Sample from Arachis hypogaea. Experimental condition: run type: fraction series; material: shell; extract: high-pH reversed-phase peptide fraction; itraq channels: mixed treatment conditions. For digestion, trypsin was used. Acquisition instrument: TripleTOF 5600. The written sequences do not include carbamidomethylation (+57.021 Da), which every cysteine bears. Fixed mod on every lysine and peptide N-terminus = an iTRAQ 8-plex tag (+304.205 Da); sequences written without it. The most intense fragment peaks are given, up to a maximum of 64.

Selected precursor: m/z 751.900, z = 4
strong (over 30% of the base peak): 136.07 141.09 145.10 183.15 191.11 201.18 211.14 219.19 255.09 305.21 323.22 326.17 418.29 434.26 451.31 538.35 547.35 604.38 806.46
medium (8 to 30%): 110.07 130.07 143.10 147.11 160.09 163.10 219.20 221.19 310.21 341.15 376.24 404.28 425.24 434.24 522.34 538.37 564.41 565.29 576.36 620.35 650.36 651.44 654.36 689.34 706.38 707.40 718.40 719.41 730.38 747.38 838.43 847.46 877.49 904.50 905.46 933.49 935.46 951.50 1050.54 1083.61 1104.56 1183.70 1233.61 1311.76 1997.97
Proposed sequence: ELGNEGAEQ[+0.9840]YDPLVVTSASSLSK picked at isotope +1
How sure: tentative, 50%
Runners-up: none found
Measured neutral mass: 3003.571 Da (M+1 peak)
Fragment assignments: 326.17: internal DPL; 425.24: internal DPLV; 434.26: b1; 451.31: y1; 538.35: y2; 547.35: b2; 576.36: a3; 604.38: b3; 651.44: y3; 718.40: b4; 719.41: b4 isotope; 747.38: parent-NH3^4+; 847.46: b5; 877.49: y14-NH3^2+; 1050.54: y17^2+; 1104.56: b8; 1183.70: y9; 1233.61: b9